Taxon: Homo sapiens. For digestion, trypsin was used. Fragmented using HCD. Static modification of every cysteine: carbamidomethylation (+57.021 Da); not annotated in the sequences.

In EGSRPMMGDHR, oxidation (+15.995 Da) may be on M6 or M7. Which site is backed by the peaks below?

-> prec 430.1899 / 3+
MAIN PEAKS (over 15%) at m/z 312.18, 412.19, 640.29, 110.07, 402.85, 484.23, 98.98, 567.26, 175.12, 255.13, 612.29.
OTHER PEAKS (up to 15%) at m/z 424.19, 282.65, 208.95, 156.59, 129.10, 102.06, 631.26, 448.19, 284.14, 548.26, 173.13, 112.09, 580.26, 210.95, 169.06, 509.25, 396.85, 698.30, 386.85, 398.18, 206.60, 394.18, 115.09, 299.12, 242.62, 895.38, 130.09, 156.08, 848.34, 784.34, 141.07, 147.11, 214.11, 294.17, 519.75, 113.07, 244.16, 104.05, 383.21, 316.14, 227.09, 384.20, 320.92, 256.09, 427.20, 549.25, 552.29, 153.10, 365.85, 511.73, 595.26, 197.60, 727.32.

A fit to y5++ at 316.14 and y5 at 631.26 is obtained with M7 and not with M6. M7 carries the modification: EGSRPMM(ox)GDHR.

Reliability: 0.99
Fragment matches:
m/z 312.18: y2
m/z 412.19: b4-H2O
m/z 640.29: b6-H2O
m/z 110.07: imm(H)
m/z 484.23: y4
m/z 567.26: y5-CH4SO
m/z 175.12: y1
m/z 255.13: b5-H2O++
m/z 424.19: precursor-H2O+++
m/z 156.59: y2++
m/z 102.06: a1
m/z 631.26: y5
m/z 284.14: y5-CH4SO++
m/z 548.26: y10-CH4SO++
m/z 112.09: imm(R-NH3)
m/z 580.26: y10++
m/z 169.06: b2-H2O
m/z 509.25: b5-H2O
m/z 698.30: y6-CH4SO
m/z 206.60: b4-H2O++
m/z 242.62: y4++
m/z 214.11: y3++
m/z 294.17: y2-H2O
m/z 104.05: imm(M)
m/z 316.14: y5++
m/z 256.09: b3-H2O
m/z 427.20: y3